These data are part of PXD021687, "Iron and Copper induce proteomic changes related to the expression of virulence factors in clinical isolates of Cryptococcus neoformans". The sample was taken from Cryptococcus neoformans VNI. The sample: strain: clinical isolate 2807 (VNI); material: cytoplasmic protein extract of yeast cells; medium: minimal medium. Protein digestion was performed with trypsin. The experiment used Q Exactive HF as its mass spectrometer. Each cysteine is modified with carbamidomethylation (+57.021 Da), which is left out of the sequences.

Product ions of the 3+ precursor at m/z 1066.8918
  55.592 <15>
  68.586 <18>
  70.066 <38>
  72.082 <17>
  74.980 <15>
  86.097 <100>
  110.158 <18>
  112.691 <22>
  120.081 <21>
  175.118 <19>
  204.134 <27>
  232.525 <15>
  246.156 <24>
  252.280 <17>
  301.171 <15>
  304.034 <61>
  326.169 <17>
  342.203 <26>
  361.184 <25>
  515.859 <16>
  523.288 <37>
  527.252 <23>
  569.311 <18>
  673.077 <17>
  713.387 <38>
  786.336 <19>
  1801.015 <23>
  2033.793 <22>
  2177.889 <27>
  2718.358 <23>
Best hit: LLDPETITHLFQITPTIGCVVTGM[+15.9949]IADAR
Certainty: 60%
Neutral mass: 3197.654 Da
Fragment assignments: immonium P 70.07; immonium V 72.08; immonium L/I 86.10; immonium F 120.08; y1 175.12; y2 246.16; LDP internal 326.17; b3 342.20; y3 361.18